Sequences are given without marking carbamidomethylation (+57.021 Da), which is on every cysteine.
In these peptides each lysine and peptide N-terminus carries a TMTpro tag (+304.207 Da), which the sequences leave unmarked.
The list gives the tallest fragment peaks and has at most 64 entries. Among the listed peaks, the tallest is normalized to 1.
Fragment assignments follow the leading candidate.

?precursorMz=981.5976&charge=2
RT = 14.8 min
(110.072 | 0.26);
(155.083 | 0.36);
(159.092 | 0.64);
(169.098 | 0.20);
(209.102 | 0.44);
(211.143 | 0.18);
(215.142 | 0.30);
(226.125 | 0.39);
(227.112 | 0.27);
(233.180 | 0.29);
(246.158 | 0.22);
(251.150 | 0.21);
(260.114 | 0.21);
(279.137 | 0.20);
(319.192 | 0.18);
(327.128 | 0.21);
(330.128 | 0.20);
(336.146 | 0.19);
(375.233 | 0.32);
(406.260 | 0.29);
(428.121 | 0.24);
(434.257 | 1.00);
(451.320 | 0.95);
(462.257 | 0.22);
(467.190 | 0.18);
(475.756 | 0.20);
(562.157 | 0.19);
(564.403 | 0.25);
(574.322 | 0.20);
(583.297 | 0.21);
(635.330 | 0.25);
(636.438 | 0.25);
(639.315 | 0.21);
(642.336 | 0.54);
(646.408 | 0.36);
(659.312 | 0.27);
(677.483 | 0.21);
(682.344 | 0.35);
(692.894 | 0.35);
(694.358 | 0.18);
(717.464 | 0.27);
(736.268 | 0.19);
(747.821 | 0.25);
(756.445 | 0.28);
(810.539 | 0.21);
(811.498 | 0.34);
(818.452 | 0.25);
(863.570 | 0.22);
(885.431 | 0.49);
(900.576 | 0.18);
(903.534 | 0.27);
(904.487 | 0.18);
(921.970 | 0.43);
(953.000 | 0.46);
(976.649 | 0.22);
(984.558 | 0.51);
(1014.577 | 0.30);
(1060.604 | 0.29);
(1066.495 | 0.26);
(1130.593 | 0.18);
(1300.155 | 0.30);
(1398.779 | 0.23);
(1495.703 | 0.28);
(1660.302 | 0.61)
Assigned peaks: imm(W) at 159.092 | a1 at 406.260 | b1 at 434.257 | y1 at 451.320 | y2 at 564.403 | b3 at 646.408 | y3 at 677.483 | b5 at 818.452 | y4 at 863.570 | y5 at 976.649 | b10 at 1398.779
Putative peptide: ELVDGAPLWLLK
Confidence: very strong
Theoretical neutral mass: 1961.1847 Da
Bond coverage: 8 of 11
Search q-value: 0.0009
Taxon: Homo sapiens
Residues the ladder does not order: L2-V3, D4-G5, A6-P7

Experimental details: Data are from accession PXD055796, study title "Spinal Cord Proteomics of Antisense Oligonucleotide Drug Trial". organism=Homo sapiens. The sample: run type: fraction series; material: spinal cord tissue; extract: high-pH reversed-phase peptide fraction; fraction: 25. The protein sample was treated with trypsin for digestion. Acquisition details: instrument Orbitrap Astral, fragmentation HCD.